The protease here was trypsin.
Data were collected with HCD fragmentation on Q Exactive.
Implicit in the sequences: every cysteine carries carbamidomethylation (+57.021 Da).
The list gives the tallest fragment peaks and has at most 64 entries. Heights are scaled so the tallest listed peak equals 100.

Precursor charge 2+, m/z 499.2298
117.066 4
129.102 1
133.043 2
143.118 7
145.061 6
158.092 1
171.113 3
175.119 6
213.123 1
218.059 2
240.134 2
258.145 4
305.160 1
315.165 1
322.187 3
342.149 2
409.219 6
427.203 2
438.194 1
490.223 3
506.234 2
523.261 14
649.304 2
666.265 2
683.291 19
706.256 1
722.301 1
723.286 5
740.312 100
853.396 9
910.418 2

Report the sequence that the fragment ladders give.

Precursor record: m/z 499.2298 | charge 2+ | neutral mass 996.445 Da.

y ions in order from the C-terminus, measured from water plus a proton (19.018):
y1 175.119: +156.101 = R
y2 322.187: +147.068 = F
y3 409.219: +87.032 = S
y4 523.261: +114.042 = N
y5 683.291: +160.030 = C(+57.02)
y6 740.312: +57.021 = G
y7 853.396: +113.084 = L/I
y8 910.418: +57.022 = G
Last y ion to MH+: 87.03 = S

Starting from a proton (1.007), the b series reads from the N-terminus:
b2 145.061: +144.054 = a gap consistent with G + S
b3 258.145: +113.084 = L/I
b4 315.165: +57.020 = G

We match the spectrum to SGLGCNSFR, calculated mass 996.445 Da. The mass differences alone cannot distinguish L from I.

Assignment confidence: 0.99
Assigned peaks: 175.119 y1+ | 322.187 y2+ | 409.219 y3+ | 523.261 y4+ | 683.291 y5+ | 342.149 y5++ | 740.312 y6+ | 853.396 y7+ | 427.203 y7++ | 910.418 y8+ | 145.061 b2+ | 258.145 b3+ | 315.165 b4+ | 158.092 y1-NH3+ | 305.160 y2-NH3+ | 506.234 y4-NH3+ | 666.265 y5-NH3+ | 722.301 y6-H2O+ | 723.286 y6-NH3+ | 240.134 b3-H2O+ | 117.066 a2+ | 490.223 parent-H2O++ | 143.118 GL-CO internal | 171.113 GL internal | 218.059 GC internal | 133.043 imm. C(cam)